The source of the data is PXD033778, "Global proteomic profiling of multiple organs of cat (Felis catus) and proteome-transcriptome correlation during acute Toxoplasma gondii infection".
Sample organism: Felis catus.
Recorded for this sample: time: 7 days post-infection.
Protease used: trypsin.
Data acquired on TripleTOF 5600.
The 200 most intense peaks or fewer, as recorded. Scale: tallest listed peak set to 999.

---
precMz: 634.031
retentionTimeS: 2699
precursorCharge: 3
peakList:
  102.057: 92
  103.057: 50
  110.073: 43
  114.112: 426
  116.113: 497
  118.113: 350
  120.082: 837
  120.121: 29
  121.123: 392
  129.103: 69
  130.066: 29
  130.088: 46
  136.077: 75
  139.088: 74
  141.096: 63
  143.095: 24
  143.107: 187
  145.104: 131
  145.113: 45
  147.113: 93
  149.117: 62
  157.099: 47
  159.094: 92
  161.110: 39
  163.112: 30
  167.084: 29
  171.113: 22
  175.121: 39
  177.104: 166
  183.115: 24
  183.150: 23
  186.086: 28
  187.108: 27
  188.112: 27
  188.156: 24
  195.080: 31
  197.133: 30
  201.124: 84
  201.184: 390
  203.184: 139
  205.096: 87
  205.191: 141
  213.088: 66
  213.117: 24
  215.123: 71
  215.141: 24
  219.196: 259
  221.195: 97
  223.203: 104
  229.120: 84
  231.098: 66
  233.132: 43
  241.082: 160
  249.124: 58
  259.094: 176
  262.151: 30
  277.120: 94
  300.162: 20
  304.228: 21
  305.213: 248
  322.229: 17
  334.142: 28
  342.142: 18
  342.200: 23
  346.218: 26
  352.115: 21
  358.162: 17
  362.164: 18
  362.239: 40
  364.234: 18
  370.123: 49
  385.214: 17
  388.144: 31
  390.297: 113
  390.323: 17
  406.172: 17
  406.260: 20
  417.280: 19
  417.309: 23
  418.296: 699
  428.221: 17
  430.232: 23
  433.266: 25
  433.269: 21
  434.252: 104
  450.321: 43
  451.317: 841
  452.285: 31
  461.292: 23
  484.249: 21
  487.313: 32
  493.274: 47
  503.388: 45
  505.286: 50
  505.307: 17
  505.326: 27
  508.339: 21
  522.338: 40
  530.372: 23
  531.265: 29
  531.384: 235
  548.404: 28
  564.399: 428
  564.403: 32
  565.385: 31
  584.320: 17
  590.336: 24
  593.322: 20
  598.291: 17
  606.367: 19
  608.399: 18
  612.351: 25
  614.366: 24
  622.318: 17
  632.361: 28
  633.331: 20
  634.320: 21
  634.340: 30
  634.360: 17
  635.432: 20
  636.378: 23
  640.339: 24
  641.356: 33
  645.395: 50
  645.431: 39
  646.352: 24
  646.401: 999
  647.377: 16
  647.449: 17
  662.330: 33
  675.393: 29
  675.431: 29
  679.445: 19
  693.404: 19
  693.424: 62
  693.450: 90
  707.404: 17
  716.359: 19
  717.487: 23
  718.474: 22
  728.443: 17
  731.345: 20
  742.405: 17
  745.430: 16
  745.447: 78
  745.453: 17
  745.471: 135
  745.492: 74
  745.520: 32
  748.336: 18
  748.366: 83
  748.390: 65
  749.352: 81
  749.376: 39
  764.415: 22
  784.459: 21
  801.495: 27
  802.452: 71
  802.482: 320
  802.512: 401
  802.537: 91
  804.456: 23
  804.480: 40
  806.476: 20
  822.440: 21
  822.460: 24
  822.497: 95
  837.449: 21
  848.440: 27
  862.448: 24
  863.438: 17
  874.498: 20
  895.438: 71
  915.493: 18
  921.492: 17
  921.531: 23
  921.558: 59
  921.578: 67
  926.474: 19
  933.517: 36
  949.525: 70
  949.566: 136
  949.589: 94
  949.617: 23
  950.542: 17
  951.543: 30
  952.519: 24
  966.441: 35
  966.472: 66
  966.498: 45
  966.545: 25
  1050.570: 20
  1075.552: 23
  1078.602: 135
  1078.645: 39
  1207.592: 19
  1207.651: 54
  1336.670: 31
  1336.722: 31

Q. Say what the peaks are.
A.
m/z 451.317: y1 +K[iTRAQ8plex]
m/z 564.403: y2 +L
m/z 693.450: y3 +E
m/z 822.497: y4 +E
m/z 951.543: y5 +E
m/z 418.296: b1 +[iTRAQ8plex]-I
m/z 531.384: b2 +L
m/z 646.401: b3 +D
m/z 745.471: b4 +V
m/z 802.512: b5 +G
m/z 949.566: b6 +F
m/z 1078.602: b7 +E
m/z 1207.651: b8 +E
m/z 1336.670: b9 +E
m/z 675.431: y3-H2O
m/z 804.480: y4-H2O
m/z 933.517: y5-H2O
m/z 390.297: a1
m/z 503.388: a2
m/z 950.542: precursor++
m/z 334.142: GFE internal
m/z 305.213: whole tag
m/z 114.112: tag reporter
m/z 116.113: tag reporter
m/z 118.113: tag reporter
m/z 120.121: tag reporter

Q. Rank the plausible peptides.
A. [iTRAQ8plex]-ILDVGFEEELK[iTRAQ8plex] (0.99)

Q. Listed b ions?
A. b1, b2, b3, b4, b5, b6, b7, b8 and b9.

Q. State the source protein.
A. ATP-dependent RNA helicase (DDX18, A0ABI7WMN9), residues 438 to 448.

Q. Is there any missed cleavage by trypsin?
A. Zero missed sites.

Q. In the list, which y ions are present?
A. y1, y2, y3, y4 and y5.